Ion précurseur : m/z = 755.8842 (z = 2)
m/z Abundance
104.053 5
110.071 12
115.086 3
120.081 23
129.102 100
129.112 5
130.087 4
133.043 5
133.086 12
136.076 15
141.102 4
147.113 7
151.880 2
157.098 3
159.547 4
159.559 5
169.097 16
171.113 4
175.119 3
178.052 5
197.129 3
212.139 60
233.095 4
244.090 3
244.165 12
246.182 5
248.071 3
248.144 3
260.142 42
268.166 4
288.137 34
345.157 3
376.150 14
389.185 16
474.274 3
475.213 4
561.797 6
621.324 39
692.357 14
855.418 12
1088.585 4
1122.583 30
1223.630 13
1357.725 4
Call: (cam)-VMTPAVYAPYDVK (confidence 0.90)
Calculated mass: 1509.7538 Da; Mass error: +0.1 ppm; Backbone bonds with an ion: 8 of 12; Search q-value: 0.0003; Species: Homo sapiens; Precursor neutral mass: 1509.754 Da; Order taken from the database: P4-V6, P9-D11
Assigned peaks: 147.11 -> y1, 246.18 -> y2, 621.32 -> y5, 692.36 -> y6, 855.42 -> y7, 1122.58 -> y10, 561.80 -> y10(2+), 1223.63 -> y11, 157.10 -> b1, 288.14 -> b2, 389.19 -> b3, 130.09 -> y1-NH3, 129.10 -> a1, 260.14 -> a2, 141.10 -> int. PA-CO, 169.10 -> int. PA, 171.11 -> int. AV, 233.10 -> int. MT, 268.17 -> int. PAV, 376.15 -> int. PYD, 104.05 -> immonium M, 136.08 -> immonium Y

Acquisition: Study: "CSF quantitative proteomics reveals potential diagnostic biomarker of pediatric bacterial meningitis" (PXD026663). Sampled organism(s): Homo sapiens. Proteins were subjected to digestion with trypsin. The peptides were measured on Q Exactive. These are deconvoluted peaks, so an ion of higher charge, the precursor included, can appear at its 1+ m/z.